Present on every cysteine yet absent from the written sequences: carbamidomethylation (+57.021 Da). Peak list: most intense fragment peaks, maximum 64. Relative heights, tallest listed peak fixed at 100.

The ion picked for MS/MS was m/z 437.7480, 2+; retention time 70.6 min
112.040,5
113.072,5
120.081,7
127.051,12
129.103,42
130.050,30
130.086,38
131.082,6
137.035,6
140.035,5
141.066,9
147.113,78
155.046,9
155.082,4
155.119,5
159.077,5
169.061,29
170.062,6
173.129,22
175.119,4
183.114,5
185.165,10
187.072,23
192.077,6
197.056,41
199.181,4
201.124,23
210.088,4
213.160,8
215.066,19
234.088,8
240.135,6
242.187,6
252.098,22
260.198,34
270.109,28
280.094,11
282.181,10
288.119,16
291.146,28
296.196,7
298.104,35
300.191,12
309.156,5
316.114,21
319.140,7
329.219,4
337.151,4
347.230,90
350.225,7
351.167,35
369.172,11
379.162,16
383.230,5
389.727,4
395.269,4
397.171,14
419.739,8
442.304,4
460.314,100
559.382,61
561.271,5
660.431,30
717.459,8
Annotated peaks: y1 = 147.11; y2 = 260.20; y3 = 347.23; y4 = 460.31; y5 = 559.38; y6 = 660.43; y7 = 717.46; b2 = 215.07; b3 = 316.11; y1-H2O = 129.10; y1-NH3 = 130.09; y2-H2O = 242.19; y3-H2O = 329.22; y4-H2O = 442.30; y7-H2O^2 = 350.23; b2-H2O = 197.06; b3-H2O = 298.10; b4-H2O = 397.17; a1 = 130.05; a2 = 187.07; a3 = 288.12; internal GT-CO = 131.08; internal GT-H2O = 141.07; internal GT = 159.08; internal TV-CO = 173.13; internal TV-H2O = 183.11; internal VI-CO = 185.17; internal TV = 201.12; internal VI = 213.16; internal VIS-H2O = 282.18; internal VIS = 300.19
Putative peptide: [+42.0106]-DGTVISLK (prob. 90%)
Modified residues: acetylation on the N-terminus
Formula: C38H67N9O14
Monoisotopic mass: 873.4807 Da
Precursor mass error: +0.8 ppm
Explained intensity: 71%
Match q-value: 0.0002
Order not shown by the fragments: none

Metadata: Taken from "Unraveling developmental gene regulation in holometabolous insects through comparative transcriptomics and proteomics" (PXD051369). This one is from Bombyx mori. Sample conditions: material: whole animal; time: pupa, day 3 post-pupation; stage: pupa. Enzyme: trypsin. Peptides were fragmented with HCD and the spectra were recorded on Orbitrap Exploris 480.